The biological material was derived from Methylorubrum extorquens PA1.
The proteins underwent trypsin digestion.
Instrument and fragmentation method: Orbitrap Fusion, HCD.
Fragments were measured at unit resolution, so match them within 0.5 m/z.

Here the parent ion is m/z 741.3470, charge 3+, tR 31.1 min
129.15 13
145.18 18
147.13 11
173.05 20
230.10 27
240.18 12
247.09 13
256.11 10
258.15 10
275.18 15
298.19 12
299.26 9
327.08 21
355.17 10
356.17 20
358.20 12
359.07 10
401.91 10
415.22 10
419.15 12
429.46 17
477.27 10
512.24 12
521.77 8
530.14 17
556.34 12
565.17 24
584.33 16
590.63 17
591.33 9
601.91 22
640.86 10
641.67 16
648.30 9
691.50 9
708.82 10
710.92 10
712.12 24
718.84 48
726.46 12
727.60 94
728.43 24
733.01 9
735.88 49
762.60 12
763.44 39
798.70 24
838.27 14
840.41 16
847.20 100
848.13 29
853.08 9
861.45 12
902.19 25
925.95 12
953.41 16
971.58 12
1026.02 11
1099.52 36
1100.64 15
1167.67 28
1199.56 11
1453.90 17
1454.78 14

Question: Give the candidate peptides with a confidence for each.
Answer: TAGGDQPAAPGTVGAMNAAGHDQK
Certainty: near certain

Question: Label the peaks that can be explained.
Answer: 147.13 [y1]; 275.18 [y2]; 584.33 [y5]; 726.46 [y7]; 840.41 [y8]; 971.58 [y9]; 521.77 [y10^2]; 1099.52 [y11]; 727.60 [y15^2]; 798.70 [y17^2]; 847.20 [y18^2]; 565.17 [y18^3]; 173.05 [b2]; 230.10 [b3]; 530.14 [b6]; 129.15 [y1-H2O]; 258.15 [y2-NH3]; 953.41 [y9-H2O]; 512.24 [b6-H2O]; 145.18 [a2]; 718.84 [y15-H2O^2 or y15-NH3^2]; 1100.64 [y11+i]